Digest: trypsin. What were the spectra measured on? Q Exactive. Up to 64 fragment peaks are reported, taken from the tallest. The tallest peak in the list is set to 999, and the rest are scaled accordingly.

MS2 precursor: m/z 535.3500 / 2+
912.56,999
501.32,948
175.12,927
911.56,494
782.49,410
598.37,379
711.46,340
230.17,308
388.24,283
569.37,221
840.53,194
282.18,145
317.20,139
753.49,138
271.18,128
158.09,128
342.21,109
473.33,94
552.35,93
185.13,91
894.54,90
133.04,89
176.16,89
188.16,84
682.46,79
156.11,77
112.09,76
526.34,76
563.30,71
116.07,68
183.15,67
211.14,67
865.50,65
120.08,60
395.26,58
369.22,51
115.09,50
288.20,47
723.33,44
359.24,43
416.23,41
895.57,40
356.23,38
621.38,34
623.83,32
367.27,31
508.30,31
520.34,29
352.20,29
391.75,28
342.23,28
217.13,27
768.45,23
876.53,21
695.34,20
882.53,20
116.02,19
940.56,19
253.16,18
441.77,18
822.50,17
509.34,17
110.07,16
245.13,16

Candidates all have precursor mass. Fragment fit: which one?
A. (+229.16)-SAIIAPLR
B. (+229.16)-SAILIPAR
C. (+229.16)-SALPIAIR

Candidate C, (+229.16)-SALPIAIR.

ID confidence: 0.99
Fragment matches: b_3 = 501.32; y_1 = 175.12; b_6 = 782.49; b_4 = 598.37; b_5 = 711.46; tag ion = 230.17; b_2 = 388.24; y_5 = 569.37; ALP internal = 282.18; b_1 = 317.20; y_7 = 753.49; y_2-NH3 = 271.18; y_1-NH3 = 158.09; y_3-NH3 = 342.21; a_3 = 473.33; y_5-NH3 = 552.35; AL internal = 185.13; y_6 = 682.46; immonium R-NH3 = 112.09; precursor-H2O(2+) = 526.34; LP-CO internal = 183.15; LP internal = 211.14; ALPI internal = 395.26; y_2 = 288.20; y_3 = 359.24; b_7 = 895.57